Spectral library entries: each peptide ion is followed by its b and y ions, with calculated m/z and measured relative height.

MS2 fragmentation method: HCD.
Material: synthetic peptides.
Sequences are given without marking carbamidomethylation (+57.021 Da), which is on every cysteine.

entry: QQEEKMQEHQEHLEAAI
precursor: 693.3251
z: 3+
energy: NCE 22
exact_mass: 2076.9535
mz: [132.10, 203.14, 257.12, 643.30, 838.38, 902.40, 902.90, 911.43, 938.42, 973.94]
intensity: [99, 38, 38, 24, 54, 66, 61, 35, 54, 100]
ann: ["y1", "y2", "b2", "b5", "b13++", "b7", "b14++", "y15++", "b15++", "b16++"]

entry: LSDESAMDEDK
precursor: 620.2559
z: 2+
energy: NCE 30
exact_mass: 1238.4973
mz: [147.11, 201.12, 262.14, 316.15, 391.18, 445.19, 506.21, 637.25, 708.29, 795.32, 924.36, 1039.39, 1126.42]
intensity: [35, 58, 18, 15, 13, 8, 30, 34, 36, 76, 35, 95, 100]
ann: ["y1", "b2", "y2", "b3", "y3", "b4", "y4", "y5", "y6", "y7", "y8", "y9", "y10"]

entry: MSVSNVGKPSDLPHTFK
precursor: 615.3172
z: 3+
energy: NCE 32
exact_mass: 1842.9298
mz: [147.11, 219.08, 294.18, 315.17, 318.15, 395.23, 521.27, 532.29, 585.32, 613.83, 629.34, 663.36, 720.39, 742.42, 763.90, 803.41, 813.44, 856.95, 857.45, 944.48, 1041.54, 1169.63, 1226.65]
intensity: [35, 41, 9, 7, 5, 15, 31, 9, 10, 16, 47, 15, 16, 21, 68, 8, 41, 55, 56, 13, 100, 5, 16]
ann: ["y1", "b2", "y2", "y5++", "b3", "y3", "y9++", "y4", "y10++", "y11++", "y5", "y12++", "y13++", "y6", "y14++", "b8", "y15++", "y16++", "y7", "y8", "y9", "y10", "y11"]

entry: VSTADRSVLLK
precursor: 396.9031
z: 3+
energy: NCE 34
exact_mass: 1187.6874
mz: [147.11, 187.11, 260.20, 315.66, 358.24, 359.18, 373.28, 415.76, 451.28, 472.35, 501.80, 545.32, 559.38, 630.32, 717.35, 816.42, 901.55, 929.51, 1002.59]
intensity: [100, 18, 45, 2, 6, 4, 9, 2, 12, 1, 26, 50, 3, 28, 67, 2, 17, 1, 2]
ann: ["y1", "b2", "y2", "b6++", "y6++", "b7++", "y3", "y7++", "y8++", "y4", "y9++", "y10++", "y5", "b6", "b7", "b8", "y8", "b9", "y9"]

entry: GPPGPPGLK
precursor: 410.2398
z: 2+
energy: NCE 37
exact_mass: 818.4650
mz: [147.11, 155.08, 252.13, 256.17, 260.20, 309.16, 317.22, 333.20, 381.73, 406.21, 414.27, 511.32, 568.35, 665.40]
intensity: [8, 97, 21, 1, 3, 10, 6, 5, 1, 12, 43, 100, 42, 92]
ann: ["y1", "b2", "b3", "y5++", "y2", "b4", "y3", "y7++", "y8++", "b5", "y4", "y5", "y6", "y7"]

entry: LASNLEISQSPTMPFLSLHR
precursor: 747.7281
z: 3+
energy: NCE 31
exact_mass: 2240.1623
mz: [175.12, 185.13, 272.16, 312.18, 386.20, 425.26, 435.25, 499.29, 500.77, 512.29, 599.82, 625.38, 628.33, 643.34, 741.41, 750.89, 772.45, 807.43, 828.45, 869.50, 871.95, 1000.54, 1101.59, 1198.64, 1285.67, 1500.76]
intensity: [22, 23, 7, 6, 11, 8, 30, 7, 4, 22, 18, 15, 10, 15, 10, 19, 15, 7, 4, 100, 6, 9, 8, 26, 12, 6]
ann: ["y1", "b2", "b3", "y2", "b4", "y3", "y7++", "b5", "y8++", "y4", "y10++", "y5", "b6", "y11++", "b7", "y13++", "y6", "y14++", "b8", "y7", "y15++", "y8", "y9", "y10", "y11", "y13"]

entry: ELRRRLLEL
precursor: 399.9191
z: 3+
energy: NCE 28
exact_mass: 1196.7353
mz: [132.10, 243.13, 261.14, 356.22, 374.23, 399.24, 400.26, 412.76, 469.31, 478.31, 533.83, 643.41]
intensity: [5, 4, 1, 21, 1, 1, 100, 1, 1, 3, 3, 1]
ann: ["y1", "b2", "y2", "b5++", "y3", "b3", "y6++", "b6++", "b7++", "y7++", "b8++", "y5"]

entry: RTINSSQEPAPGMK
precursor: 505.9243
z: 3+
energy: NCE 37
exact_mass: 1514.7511
mz: [147.11, 186.12, 216.62, 243.15, 258.16, 278.15, 300.66, 335.17, 371.24, 432.23, 485.28, 503.26, 572.32, 600.32, 659.35, 729.36, 787.41, 857.42, 916.45]
intensity: [29, 6, 4, 4, 6, 11, 9, 9, 15, 100, 29, 17, 17, 52, 23, 4, 17, 4, 7]
ann: ["y1", "b3++", "y4++", "b4++", "b2", "y2", "y6++", "y3", "b3", "y4", "b4", "y5", "b5", "y6", "b6", "y7", "b7", "y8", "b8"]

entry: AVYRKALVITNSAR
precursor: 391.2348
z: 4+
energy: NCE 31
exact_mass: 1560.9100
mz: [167.10, 171.11, 175.12, 246.16, 333.19, 447.23, 451.28, 490.28, 507.83, 548.28, 558.35, 618.37, 689.41, 802.49, 901.56]
intensity: [7, 31, 91, 43, 96, 100, 34, 5, 4, 29, 7, 12, 14, 17, 18]
ann: ["y3++", "b2", "y1", "y2", "y3", "y4", "b8++", "b4", "b9++", "y5", "b10++", "b5", "b6", "b7", "b8"]

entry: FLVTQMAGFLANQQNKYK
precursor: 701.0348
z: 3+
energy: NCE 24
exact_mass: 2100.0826
mz: [147.11, 261.16, 310.18, 360.23, 461.28, 552.31, 553.80, 589.33, 627.34, 655.85, 691.36, 720.37, 756.89, 791.41, 808.43, 820.91, 848.43, 871.44, 920.97, 977.51, 978.00, 993.51, 995.50, 1106.60, 1310.69, 1381.72, 1512.76]
intensity: [2, 52, 2, 11, 3, 1, 1, 2, 1, 5, 13, 1, 19, 1, 1, 20, 2, 79, 100, 8, 8, 2, 2, 2, 2, 1, 1]
ann: ["y1", "b2", "y2", "b3", "b4", "y4", "y9++", "b5", "y10++", "y11++", "y12++", "b6", "y13++", "b7", "y6", "y14++", "b8", "y15++", "y16++", "y17++", "b17++", "y8", "b9", "y9", "y11", "y12", "y13"]

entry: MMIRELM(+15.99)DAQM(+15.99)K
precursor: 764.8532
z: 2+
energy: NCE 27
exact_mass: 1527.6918
mz: [147.11, 294.15, 422.21, 493.24, 518.73, 608.27, 618.28, 691.80, 921.44, 1036.46, 1107.50, 1235.56, 1382.59]
intensity: [23, 39, 14, 57, 15, 23, 19, 15, 14, 100, 34, 40, 14]
ann: ["y1", "y2", "y3", "y4", "b8++", "y5", "b10++", "b11++", "b7", "b8", "b9", "b10", "b11"]

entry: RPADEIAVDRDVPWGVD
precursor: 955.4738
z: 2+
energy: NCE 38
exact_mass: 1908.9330
mz: [233.11, 254.16, 440.23, 569.27, 573.27, 619.81, 669.34, 672.34, 753.39, 839.42, 888.96, 943.46, 967.48, 1470.72]
intensity: [10, 11, 82, 18, 40, 100, 15, 15, 18, 18, 24, 37, 46, 26]
ann: ["y2", "b2", "b4", "b5", "y5", "b11++", "b12++", "y6", "b7", "b15++", "b16++", "y8", "b9", "y13"]

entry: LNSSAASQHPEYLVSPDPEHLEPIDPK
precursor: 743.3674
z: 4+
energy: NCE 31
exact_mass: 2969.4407
mz: [147.11, 228.13, 244.17, 315.17, 359.19, 474.76, 544.27, 569.33, 587.81, 631.30, 643.29, 645.32, 692.35, 693.85, 698.37, 737.36, 738.04, 786.90, 809.73, 811.46, 833.41, 833.73, 843.44, 857.09, 886.10, 909.77, 915.11, 924.97, 947.45, 948.51, 953.13, 1038.02, 1106.55, 1174.61, 1285.58, 1289.64, 1386.69, 1473.72]
intensity: [5, 23, 100, 6, 2, 4, 1, 7, 15, 4, 1, 1, 1, 7, 4, 7, 1, 2, 2, 3, 7, 6, 1, 4, 4, 2, 10, 1, 1, 1, 2, 4, 2, 3, 1, 1, 2, 1]
ann: ["y1", "b2", "y2", "b3", "y3", "y8++", "b6", "y5", "y10++", "b7", "b12++", "y11++", "y18+++", "y12++", "y6", "y13++", "y19+++", "y14++", "y21+++", "y7", "y22+++", "b23+++", "y15++", "y23+++", "y24+++", "b25+++", "y25+++", "y16++", "b18++", "y8", "y26+++", "y18++", "y19++", "y10", "b12", "y11", "y12", "y13"]

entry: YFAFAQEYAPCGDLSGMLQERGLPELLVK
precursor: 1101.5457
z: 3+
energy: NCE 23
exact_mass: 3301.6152
mz: [147.11, 246.18, 311.14, 359.27, 382.18, 472.35, 529.24, 600.28, 641.38, 697.92, 698.44, 728.34, 791.95, 835.47, 857.38, 868.55, 892.01, 978.04, 1020.45, 1024.65, 1058.05, 1091.48, 1106.58, 1142.10, 1188.54, 1223.63, 1288.15, 1352.18, 1387.70, 1461.23, 1496.75, 1582.90, 1783.01]
intensity: [1, 2, 10, 1, 18, 2, 4, 5, 1, 1, 4, 5, 1, 1, 8, 1, 5, 3, 5, 1, 2, 10, 100, 37, 1, 34, 21, 16, 17, 5, 4, 1, 1]
ann: ["y1", "y2", "b2", "y3", "b3", "y4", "b4", "b5", "y11++", "y12++", "y6", "b6", "y14++", "y15++", "b7", "y8", "y16++", "y18++", "b8", "y9", "y19++", "b9", "y20++", "y21++", "b10", "y22++", "y23++", "y24++", "y25++", "y26++", "y27++", "y14", "y16"]